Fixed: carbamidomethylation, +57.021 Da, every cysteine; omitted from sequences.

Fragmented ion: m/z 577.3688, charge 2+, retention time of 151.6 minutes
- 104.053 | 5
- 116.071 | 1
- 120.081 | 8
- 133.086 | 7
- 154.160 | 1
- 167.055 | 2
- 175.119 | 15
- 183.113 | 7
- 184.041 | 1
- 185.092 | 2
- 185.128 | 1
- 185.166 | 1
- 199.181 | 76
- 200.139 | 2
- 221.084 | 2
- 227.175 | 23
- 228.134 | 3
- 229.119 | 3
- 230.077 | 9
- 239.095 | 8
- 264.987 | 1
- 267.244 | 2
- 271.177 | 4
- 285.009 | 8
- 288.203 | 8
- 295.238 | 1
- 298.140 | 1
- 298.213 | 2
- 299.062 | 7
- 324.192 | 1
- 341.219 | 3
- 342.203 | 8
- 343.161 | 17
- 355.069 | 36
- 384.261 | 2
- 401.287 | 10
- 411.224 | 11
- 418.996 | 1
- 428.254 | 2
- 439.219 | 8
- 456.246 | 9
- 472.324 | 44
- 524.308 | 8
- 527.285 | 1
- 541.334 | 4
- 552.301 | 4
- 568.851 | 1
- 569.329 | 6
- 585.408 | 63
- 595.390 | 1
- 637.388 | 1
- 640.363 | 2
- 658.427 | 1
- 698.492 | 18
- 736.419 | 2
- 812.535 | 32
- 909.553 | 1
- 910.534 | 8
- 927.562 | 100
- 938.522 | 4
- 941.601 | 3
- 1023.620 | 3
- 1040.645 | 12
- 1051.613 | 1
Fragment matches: 175.119 y1, 288.203 y2, 401.287 y3, 472.324 y4, 585.408 y5, 698.492 y6, 812.535 y7, 927.562 y8, 1040.645 y9, 227.175 b2, 342.203 b3, 456.246 b4, 569.329 b5, 271.177 y2-NH3, 384.261 y3-NH3, 909.553 y8-H2O, 910.534 y8-NH3, 1023.620 y9-NH3, 324.192 b3-H2O, 439.219 b4-NH3, 552.301 b5-NH3, 736.419 b7-NH3, 199.181 a2, 541.334 a5, 568.851 parent-NH3++, 185.128 int(LA), 200.139 int(NL-CO), 228.134 int(NL), 229.119 int(LD), 230.077 int(DN), 298.213 int(LLA), 341.219 int(NLL), 343.161 int(LDN)
Best match: LLDNLLALIR
Probability correct: 99%
Modifications: none | Explained intensity: 78% | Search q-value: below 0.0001 | Protein: Exportin-5 (XPO5, Q9HAV4) | Location: 772-781 | Organism: Homo sapiens | Precursor neutral mass: 1152.723 Da

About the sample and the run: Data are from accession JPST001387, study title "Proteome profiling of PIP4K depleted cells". Sample organism: Homo sapiens. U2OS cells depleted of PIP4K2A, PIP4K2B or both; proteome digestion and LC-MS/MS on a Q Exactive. Sample conditions: strain: U2OS; material: cells. Proteolysis was carried out with trypsin. Instrument used: Q Exactive.